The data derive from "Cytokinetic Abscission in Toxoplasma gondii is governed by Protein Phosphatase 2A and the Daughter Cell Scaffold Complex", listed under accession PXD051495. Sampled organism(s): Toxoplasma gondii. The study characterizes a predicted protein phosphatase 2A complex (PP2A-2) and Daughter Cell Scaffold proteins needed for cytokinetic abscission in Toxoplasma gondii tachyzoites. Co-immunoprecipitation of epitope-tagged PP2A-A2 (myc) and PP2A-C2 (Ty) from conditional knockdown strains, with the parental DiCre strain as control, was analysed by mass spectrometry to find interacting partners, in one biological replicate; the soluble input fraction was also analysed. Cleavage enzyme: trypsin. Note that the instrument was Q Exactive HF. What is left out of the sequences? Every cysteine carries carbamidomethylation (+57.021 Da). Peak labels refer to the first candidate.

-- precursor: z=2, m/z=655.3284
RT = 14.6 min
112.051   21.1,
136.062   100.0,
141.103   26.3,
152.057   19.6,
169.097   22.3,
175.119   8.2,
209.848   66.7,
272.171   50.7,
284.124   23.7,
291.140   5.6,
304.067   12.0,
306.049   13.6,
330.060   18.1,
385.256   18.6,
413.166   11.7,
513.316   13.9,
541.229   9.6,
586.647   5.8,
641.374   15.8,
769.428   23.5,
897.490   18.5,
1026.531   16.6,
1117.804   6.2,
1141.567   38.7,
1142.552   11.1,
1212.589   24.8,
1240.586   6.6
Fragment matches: y1 (175.119) | y2 (272.171) | y3 (385.256) | y4 (513.316) | y5 (641.374) | y6 (769.428) | y7 (897.490) | y8 (1026.531) | y9 (1141.567) | y10 (1212.589) | b2 (169.097) | b3 (284.124) | b4 (413.166) | b5 (541.229) | a2 (141.103)
Candidate peptides:
1. PADEQQQQLPR (firm)
Mods: none
Formula: C54H88N18O20
Calculated monoisotopic mass: 1308.6422 Da
Error: +0.0 ppm
Bonds covered: 10 of 10
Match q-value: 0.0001
From protein: RNA recognition motif-containing protein (TGME49_262620, A0A125YHM2)
Position in protein: 2-12
Organism: Toxoplasma gondii
Measured neutral mass: 1308.642 Da